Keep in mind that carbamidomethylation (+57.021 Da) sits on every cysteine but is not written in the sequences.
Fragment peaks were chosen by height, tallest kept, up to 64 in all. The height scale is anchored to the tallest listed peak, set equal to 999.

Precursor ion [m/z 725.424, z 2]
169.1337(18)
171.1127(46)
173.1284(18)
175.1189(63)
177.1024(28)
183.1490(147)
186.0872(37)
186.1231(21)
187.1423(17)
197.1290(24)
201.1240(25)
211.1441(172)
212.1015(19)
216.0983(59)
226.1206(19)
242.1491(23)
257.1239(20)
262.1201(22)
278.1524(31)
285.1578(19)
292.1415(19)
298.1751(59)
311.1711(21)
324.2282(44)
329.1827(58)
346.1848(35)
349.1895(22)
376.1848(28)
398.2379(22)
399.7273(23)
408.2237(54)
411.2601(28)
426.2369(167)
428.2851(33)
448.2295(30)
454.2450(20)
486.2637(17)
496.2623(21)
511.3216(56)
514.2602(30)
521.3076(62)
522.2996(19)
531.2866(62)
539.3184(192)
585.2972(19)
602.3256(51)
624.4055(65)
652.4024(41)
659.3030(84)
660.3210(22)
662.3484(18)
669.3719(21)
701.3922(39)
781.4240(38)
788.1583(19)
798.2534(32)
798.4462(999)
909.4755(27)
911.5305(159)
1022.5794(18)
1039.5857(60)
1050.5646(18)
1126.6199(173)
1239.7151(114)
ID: IPLSQIPVAPSTAR
Confidence in the match: 99%
Other possibilities: none
Modified residues: none
Chemical formula: C65H112N18O19
Intensity explained: 80%
Cleavages seen: 9 of 13
From protein: LysM domain-containing protein (Rmet_4163, Q1LFP6)
Taxon: Cupriavidus metallidurans
Measured neutral mass: 1448.833 Da
Order taken from the database: I1-P2, P10-A13
Assignments:
169.1337(18) = internal PV-CO
171.1127(46) = internal VA
173.1284(18) = internal LS-CO
175.1189(63) = y1
177.1024(28) = unassigned
183.1490(147) = a2
186.0872(37) = unassigned
186.1231(21) = unassigned
187.1423(17) = unassigned
197.1290(24) = internal PV
201.1240(25) = internal LS
211.1441(172) = b2
212.1015(19) = unassigned
216.0983(59) = internal SQ
226.1206(19) = unassigned
242.1491(23) = internal QI
257.1239(20) = unassigned
262.1201(22) = unassigned
278.1524(31) = unassigned
285.1578(19) = unassigned
292.1415(19) = unassigned
298.1751(59) = internal PLS
311.1711(21) = internal LSQ-H2O
324.2282(44) = b3
329.1827(58) = internal LSQ
346.1848(35) = unassigned
349.1895(22) = unassigned
376.1848(28) = unassigned
398.2379(22) = unassigned
399.7273(23) = y8^2+
408.2237(54) = unassigned
411.2601(28) = b4
426.2369(167) = internal PLSQ
428.2851(33) = unassigned
448.2295(30) = unassigned
454.2450(20) = unassigned
486.2637(17) = unassigned
496.2623(21) = unassigned
511.3216(56) = a5
514.2602(30) = y5-NH3
521.3076(62) = b5-H2O
522.2996(19) = unassigned
531.2866(62) = y5
539.3184(192) = b5
585.2972(19) = y6-NH3
602.3256(51) = y6
624.4055(65) = a6
652.4024(41) = b6
659.3030(84) = unassigned
660.3210(22) = unassigned
662.3484(18) = unassigned
669.3719(21) = unassigned
701.3922(39) = y7
781.4240(38) = y8-NH3
788.1583(19) = unassigned
798.2534(32) = unassigned
798.4462(999) = y8
909.4755(27) = unassigned
911.5305(159) = y9
1022.5794(18) = unassigned
1039.5857(60) = y10
1050.5646(18) = unassigned
1126.6199(173) = y11
1239.7151(114) = y12

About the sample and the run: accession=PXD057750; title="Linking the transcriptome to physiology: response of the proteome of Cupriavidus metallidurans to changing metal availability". The biological material was derived from Cupriavidus metallidurans CH34. Sample details: medium: Tris-buffered mineral salt medium with sodium gluconate. The protease used was trypsin. Instrument: Orbitrap Exploris 480; fragmentation: HCD.